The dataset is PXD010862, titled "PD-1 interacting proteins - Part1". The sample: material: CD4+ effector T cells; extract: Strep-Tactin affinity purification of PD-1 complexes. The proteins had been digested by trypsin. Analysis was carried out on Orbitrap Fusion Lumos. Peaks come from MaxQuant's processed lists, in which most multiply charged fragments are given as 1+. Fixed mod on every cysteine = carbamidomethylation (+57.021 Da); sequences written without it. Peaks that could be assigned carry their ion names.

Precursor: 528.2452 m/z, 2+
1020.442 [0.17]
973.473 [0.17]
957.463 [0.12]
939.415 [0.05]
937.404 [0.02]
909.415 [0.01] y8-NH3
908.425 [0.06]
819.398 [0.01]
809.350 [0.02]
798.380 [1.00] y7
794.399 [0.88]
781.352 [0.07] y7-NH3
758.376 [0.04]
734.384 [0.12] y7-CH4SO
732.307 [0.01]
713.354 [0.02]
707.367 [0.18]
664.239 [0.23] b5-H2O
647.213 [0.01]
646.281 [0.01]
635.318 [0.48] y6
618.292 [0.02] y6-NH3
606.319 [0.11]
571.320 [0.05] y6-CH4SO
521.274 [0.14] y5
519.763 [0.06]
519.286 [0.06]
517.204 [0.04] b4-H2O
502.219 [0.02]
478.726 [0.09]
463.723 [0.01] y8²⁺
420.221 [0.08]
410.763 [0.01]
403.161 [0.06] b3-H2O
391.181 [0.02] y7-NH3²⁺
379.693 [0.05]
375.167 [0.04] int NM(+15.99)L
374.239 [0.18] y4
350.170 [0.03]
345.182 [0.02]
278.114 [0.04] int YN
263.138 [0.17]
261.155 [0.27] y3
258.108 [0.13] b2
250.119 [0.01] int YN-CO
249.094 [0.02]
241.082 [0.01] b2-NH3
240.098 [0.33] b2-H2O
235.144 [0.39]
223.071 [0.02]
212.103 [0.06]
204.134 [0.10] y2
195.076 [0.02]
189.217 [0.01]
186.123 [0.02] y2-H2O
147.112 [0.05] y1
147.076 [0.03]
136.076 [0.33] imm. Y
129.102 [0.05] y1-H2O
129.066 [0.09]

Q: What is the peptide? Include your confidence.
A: EQYNM(+15.99)LGGK
P(correct): 0.99

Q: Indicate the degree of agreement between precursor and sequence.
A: By calculation the m/z is 528.2449, which means an error of +0.5 ppm.